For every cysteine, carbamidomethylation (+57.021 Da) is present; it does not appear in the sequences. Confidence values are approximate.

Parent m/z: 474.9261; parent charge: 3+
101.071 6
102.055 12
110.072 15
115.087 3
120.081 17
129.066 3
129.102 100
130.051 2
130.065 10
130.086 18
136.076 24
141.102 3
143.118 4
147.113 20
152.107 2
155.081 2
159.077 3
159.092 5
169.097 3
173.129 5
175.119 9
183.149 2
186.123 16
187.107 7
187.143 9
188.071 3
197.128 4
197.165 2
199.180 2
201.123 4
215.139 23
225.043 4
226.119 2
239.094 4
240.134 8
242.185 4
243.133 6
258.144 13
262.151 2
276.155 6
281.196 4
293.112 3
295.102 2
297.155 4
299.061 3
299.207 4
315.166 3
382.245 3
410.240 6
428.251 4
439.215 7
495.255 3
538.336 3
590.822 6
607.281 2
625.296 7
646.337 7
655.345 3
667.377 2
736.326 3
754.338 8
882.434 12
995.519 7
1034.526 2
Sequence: LEGKIKEWYEK
Estimated confidence: 99%
Molecular formula: C67H103N15O19; Monoisotopic mass: 1421.7555 Da; Error: +0.7 ppm; Cleavages seen: 9 of 10; Taxon: Homo sapiens; Measured neutral mass: 1421.756 Da; Order not fixed by the main ion series: G3-K4
Fragment assignments:
129.102,y1-H2O
136.076,imm(Y)
215.139,a2
147.113,y1
130.086,y1-NH3
258.144,y2-H2O
882.434,y6
102.055,imm(E)
754.338,y5
625.296,y4
995.519,y7
646.337,y10-H2O^2
439.215,y3
276.155,y2
243.133,b2
410.240,b4-H2O
590.822,y9^2
159.092,imm(W)
299.207,int. GKI
428.251,b4
297.155,int. EGK-H2O
736.326,y5-H2O
655.345,y10^2
315.166,int. EGK
607.281,y4-H2O

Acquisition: Source species: Homo sapiens. Conditions of this sample: material: peripheral blood mononuclear cells; treatment: inflammatory stimulation plus dexamethasone; extract: cytoplasmic proteins. Fragmentation = HCD.